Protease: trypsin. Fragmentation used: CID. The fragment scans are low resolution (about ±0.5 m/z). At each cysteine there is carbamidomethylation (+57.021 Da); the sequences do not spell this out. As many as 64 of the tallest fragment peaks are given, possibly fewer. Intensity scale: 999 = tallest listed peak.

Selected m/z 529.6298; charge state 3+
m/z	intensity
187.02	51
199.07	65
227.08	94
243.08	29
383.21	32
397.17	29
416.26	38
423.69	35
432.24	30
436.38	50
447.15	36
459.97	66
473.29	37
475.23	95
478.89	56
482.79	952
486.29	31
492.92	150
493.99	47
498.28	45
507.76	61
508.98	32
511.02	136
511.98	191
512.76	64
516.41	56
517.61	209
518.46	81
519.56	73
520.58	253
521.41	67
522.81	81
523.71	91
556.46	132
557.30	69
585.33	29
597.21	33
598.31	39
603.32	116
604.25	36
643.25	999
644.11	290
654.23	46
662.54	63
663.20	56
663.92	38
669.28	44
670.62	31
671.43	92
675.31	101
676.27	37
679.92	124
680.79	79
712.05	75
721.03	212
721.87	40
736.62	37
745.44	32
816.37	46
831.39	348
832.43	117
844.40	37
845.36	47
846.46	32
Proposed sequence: KNEAILSDLQTQVK
Match confidence: near certain, 99%
Could also be: none close
Mods: none | Matched intensity: 23% | Precursor neutral mass: 1585.868 Da
Marked peaks:
mz,ion
243.08,b2
416.26,y7^2
475.23,y4
492.92,b9^2
516.41,y9^2
523.71,precursor-H2O^3
556.46,b5
585.33,y5-H2O
603.32,y5
604.25,y5 M+1
669.28,b6
671.43,b12^2
721.03,b13^2 or y13-H2O^2
831.39,y7
832.43,y7 M+1